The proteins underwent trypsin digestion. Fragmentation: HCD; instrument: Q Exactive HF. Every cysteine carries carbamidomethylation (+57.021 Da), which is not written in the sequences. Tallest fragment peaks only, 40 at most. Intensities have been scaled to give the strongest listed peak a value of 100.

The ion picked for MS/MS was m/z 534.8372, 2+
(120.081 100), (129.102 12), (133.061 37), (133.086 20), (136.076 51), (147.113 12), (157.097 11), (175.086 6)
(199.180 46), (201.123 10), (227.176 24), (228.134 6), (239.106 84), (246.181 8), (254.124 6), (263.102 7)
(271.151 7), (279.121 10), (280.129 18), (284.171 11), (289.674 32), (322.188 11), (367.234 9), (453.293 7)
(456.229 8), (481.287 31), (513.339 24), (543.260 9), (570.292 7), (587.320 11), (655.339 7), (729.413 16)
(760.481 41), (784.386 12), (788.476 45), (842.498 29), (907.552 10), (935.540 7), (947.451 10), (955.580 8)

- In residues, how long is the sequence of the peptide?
  10 residues in total.

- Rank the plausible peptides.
  ILLSEPGLVK
Reliability: 99%

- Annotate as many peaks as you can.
  y1-18 = 129.102, y1 = 147.113, a2 = 199.180, b2 = 227.176, y2 = 246.181, int. PGLV = 367.234, y5 = 513.339, y7 = 729.413, y8 = 842.498, y9 = 955.580

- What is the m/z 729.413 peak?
  The signal at m/z 729.413 corresponds to y7, namely the last 7 residues (SEPGLVK), charge 1+.

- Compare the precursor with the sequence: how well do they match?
  +0.7 ppm, based on a calculated m/z of 534.8368.

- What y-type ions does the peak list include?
  y1, y2, y5, y7, y8 and y9.

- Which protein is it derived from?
  Serine/threonine-protein kinase TAO2 (TAOK2, Q9UL54), residues 157 to 166.